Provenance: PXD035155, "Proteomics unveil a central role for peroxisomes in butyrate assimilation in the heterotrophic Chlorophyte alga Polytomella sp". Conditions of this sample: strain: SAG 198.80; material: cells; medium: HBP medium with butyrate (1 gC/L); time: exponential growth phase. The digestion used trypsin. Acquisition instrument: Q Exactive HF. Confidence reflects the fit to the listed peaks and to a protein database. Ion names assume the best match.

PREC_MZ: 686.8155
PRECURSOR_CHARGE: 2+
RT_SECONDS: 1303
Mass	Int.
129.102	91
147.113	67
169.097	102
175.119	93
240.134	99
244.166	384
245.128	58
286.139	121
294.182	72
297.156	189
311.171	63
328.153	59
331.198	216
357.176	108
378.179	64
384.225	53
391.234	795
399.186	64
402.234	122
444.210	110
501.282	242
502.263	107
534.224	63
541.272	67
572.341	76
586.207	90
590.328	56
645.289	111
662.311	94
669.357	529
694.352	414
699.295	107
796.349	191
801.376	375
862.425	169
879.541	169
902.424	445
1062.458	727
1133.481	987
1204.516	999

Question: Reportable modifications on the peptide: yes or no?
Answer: Yes, namely carbamidomethylation on C5 and carbamidomethylation on C10.

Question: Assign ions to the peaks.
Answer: y1 = 175.119; y4 = 645.289; y6 = 801.376; y7 = 902.424; y8 = 1062.458; y9 = 1133.481; y10 = 1204.516; b2 = 169.097; b3 = 240.134; b4 = 311.171

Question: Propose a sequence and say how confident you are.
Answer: APAAC[Carbamidomethyl]TGVFC[Carbamidomethyl]YR, 90%